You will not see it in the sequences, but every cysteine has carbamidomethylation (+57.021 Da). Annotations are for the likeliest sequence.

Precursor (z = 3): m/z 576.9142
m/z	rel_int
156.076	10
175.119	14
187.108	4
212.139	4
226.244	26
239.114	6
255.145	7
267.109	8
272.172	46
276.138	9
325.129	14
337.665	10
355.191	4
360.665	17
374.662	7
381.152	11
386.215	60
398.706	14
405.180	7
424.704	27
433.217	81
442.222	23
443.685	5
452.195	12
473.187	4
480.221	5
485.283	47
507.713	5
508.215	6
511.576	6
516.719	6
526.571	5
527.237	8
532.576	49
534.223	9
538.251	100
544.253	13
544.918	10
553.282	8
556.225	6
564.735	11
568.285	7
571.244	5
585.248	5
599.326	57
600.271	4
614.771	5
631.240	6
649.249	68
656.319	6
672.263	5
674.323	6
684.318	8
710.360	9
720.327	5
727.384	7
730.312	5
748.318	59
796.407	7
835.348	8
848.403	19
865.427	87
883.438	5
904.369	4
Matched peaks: 175.119: y(1), 187.108: int VS, 212.139: b(2)-CH4SO, 255.145: y(2)-NH3, 272.172: y(2), 276.138: b(2), 325.129: b(5)++, 374.662: b(6)++, 386.215: y(3), 398.706: y(7)-H3PO4++, 405.180: b(3), 442.222: y(8)-H3PO4++, 473.187: int EEDV, 485.283: y(4), 516.719: b(9)-H3PO4++, 534.223: b(4), 544.253: precursor-H3PO4+++, 585.248: b(5)-CH4SO, 599.326: y(5), 631.240: b(5)-H2O, 649.249: b(5), 672.263: b(11)++, 684.318: b(6)-CH4SO, 710.360: y(6)-NH3, 720.327: a(6), 727.384: y(6), 730.312: b(6)-H2O, 748.318: b(6), 796.407: y(7)-H3PO4, 835.348: b(7), 883.438: y(8)-H3PO4, 904.369: b(8)-H3PO4
Candidate: M[Oxidation]KEEDVSS[Phospho]QNVNPR
Est. probability: 99%
Competing matches: none found
Mods: oxidation on M1 and phosphorylation on S8; Elemental formula: C65H110N21O30PS; Monoisotopic mass: 1727.7186 Da; Precursor mass error: +1.3 ppm; Intensity explained: 49%; Backbone bonds with an ion: 12 of 13; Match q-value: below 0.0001; Stretches of unproven order: M1-K2

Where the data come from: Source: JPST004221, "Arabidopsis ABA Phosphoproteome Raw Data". In terms of species, the sample is from Arabidopsis thaliana. Sample conditions: strain: Col-0; genotype: wild type; material: shoot; treatment: abscisic acid (ABA); dose: 50 µM; time: 90 min; extract: phosphopeptide enrichment (HAMMOC). For digestion, trypsin was used. Instrument: Q Exactive (fragmentation by HCD).